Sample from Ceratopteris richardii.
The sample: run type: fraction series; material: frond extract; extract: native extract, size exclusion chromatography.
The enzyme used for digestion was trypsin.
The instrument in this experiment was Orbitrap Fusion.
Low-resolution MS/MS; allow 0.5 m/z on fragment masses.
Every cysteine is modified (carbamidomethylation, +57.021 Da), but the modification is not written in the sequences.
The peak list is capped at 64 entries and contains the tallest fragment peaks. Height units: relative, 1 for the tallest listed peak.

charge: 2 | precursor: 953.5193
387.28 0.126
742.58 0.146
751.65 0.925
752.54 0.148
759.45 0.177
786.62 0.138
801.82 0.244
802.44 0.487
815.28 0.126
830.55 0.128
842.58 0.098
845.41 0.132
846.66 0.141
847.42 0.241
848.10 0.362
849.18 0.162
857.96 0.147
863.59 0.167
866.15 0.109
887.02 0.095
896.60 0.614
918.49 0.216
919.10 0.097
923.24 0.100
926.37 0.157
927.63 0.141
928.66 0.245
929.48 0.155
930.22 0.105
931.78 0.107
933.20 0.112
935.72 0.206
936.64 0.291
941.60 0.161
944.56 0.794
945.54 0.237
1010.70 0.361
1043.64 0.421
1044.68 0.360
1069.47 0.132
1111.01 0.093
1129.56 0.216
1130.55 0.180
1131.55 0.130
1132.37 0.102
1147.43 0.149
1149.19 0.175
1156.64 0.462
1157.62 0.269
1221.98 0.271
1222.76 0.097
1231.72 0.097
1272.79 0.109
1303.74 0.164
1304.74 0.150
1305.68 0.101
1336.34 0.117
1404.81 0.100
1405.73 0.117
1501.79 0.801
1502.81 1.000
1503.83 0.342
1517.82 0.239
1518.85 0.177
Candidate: FGVTPTFLVNAEQLEIK 0.99
Theoretical neutral mass: 1905.0248 Da
Explained intensity: 36%
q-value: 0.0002
Order taken from the database: F1-V3, V9-N10, E12-L14, E15-K17
Peak assignments:
- y6, 759.45
- y7, 830.55
- y9, 1043.64
- y10, 1156.64
- y11, 1303.74
- y12, 1404.81
- y13, 1501.79
- y13²⁺, 751.65
- y14²⁺, 802.44
- b8, 863.59
- b14, 1517.82
- b4-H2O, 387.28
- b8-H2O, 845.41
- b11-H2O, 1129.56
- b11-H2O+i, 1130.55
- y10+i, 1157.62
- y11+i, 1304.74
- b14+i, 1518.85